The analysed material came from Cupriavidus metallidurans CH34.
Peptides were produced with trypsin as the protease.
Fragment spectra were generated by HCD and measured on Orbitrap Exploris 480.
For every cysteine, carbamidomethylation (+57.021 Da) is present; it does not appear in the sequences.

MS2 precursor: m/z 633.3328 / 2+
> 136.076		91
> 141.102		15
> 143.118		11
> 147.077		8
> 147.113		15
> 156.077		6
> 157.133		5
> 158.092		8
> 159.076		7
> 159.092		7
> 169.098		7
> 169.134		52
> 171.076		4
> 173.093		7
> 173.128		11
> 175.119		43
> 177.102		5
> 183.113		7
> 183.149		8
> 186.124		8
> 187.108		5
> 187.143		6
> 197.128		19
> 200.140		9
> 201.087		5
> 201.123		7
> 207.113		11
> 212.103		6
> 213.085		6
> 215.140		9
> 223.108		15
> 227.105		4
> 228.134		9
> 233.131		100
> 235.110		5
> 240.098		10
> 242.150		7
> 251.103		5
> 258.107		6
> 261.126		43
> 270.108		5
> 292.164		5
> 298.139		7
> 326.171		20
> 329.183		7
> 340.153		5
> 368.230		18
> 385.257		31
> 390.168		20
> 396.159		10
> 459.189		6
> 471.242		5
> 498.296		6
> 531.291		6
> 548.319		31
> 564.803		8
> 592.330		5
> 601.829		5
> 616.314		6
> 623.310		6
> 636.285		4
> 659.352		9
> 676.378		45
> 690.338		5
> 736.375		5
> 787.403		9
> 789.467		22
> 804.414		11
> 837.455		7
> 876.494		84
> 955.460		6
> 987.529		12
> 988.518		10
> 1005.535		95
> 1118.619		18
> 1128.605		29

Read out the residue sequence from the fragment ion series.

For precursor m/z 633.3328 and charge 2+: neutral mass 1264.651 Da.

y ladder, starting at 19.018 for water plus a proton, read from the C-terminus:
y1 175.119: +156.101 = R
y3 385.257: +210.138 = a gap, perhaps L/I + P
y4 548.319: +163.062 = Y
y5 676.378: +128.059 = Q
y6 789.467: +113.089 = L/I
y7 876.494: +87.027 = S
y8 1005.535: +129.041 = E
y9 1118.619: +113.084 = L/I
Subtracting the last y ion from MH+: 147.04 = M(+15.99)

In the b series, reading runs from the N-terminus and begins at a proton (1.007):
b2 261.126: +260.119 = a gap, perhaps L/I + M(+15.99), or P + Y
b3 390.168: +129.042 = E

Combined: M(+15.99)LESLQY[gap 210.138]R. These steps give only the mass of each gap. L is written for L/I.

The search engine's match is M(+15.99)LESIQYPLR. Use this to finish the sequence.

210.138 = PL (calculated 210.137)
Total: 1264.649 Da calculated, 1264.651 Da from the precursor.

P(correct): 0.99
Peak identities:
y1: 175.119
y3: 385.257
y4: 548.319
y5: 676.378
y6: 789.467
y7: 876.494
y8: 1005.535
y9: 1118.619
b2: 261.126
b3: 390.168
y1-NH3: 158.092
y3-NH3: 368.230
y4-NH3: 531.291
y5-NH3: 659.352
y8-H2O: 987.529
y8-NH3: 988.518
b2-CH4SO: 197.128
b3-CH4SO: 326.171
b4-H2O: 459.189
a2: 233.131
int. SI-CO: 173.128
int. SI-H2O: 183.113
int. SI: 201.123
int. IQ: 242.150
int. SIQ: 329.183
immonium Y: 136.076